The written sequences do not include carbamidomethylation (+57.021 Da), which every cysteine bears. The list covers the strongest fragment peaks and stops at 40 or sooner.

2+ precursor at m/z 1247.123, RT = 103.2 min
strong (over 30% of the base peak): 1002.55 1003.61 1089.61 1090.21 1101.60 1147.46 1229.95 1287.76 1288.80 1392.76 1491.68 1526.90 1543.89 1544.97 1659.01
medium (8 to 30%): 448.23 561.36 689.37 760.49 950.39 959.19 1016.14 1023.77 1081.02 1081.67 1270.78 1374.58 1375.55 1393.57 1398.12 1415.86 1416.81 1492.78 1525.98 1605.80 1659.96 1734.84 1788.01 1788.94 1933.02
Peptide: SIDFNEEDQKWVNQAQLLTSK (confident)
Elemental formula: C109H169N29O38
Calculated monoisotopic mass: 2492.2183 Da
Bonds covered: 15 of 20
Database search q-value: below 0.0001
Organism: Staphylococcus aureus
Neutral mass: 2492.231 Da
Annotated peaks:
- y4+, 448.23
- y5+, 561.36
- y7+, 760.49
- y9+, 1002.55
- y10+, 1101.60
- y11+, 1287.76
- y12+, 1415.86
- y13+, 1543.89
- y14+, 1659.01
- y15+, 1788.01
- y16++, 959.19
- y17++, 1016.14
- y18++, 1089.61
- y19++, 1147.46
- b8+, 950.39
- b11+, 1392.76
- b12+, 1491.68
- b13+, 1605.80
- b16+, 1933.02
- b17++, 1023.77
- y11-NH3+, 1270.78
- y13-NH3+, 1526.90
- b11-H2O+, 1374.58
- y6+ or b6-NH3+, 689.37
- y9+ isotope, 1003.61
- y11+ isotope, 1288.80
- b11-H2O+ isotope, 1375.55
- b11+ isotope, 1393.57
- y12+ isotope, 1416.81
- b12+ isotope, 1492.78
- y13+ isotope, 1544.97
- y14+ isotope, 1659.96
- y15+ isotope, 1788.94

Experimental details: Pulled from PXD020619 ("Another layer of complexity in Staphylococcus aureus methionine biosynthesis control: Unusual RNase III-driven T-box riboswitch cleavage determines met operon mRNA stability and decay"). Sampled organism(s): Staphylococcus aureus subsp. aureus str. Newman. Sample conditions: strain: Newman; material: cells; medium: chemically defined medium without methionine; treatment: methionine addition after methionine deprivation; dose: 10 mM methionine; time: 240 min after methionine addition; method: Orbitrap Elite, label-free. The digest was prepared with trypsin. Acquired with CID fragmentation. Fragments were measured at unit resolution, so match them within 0.5 m/z.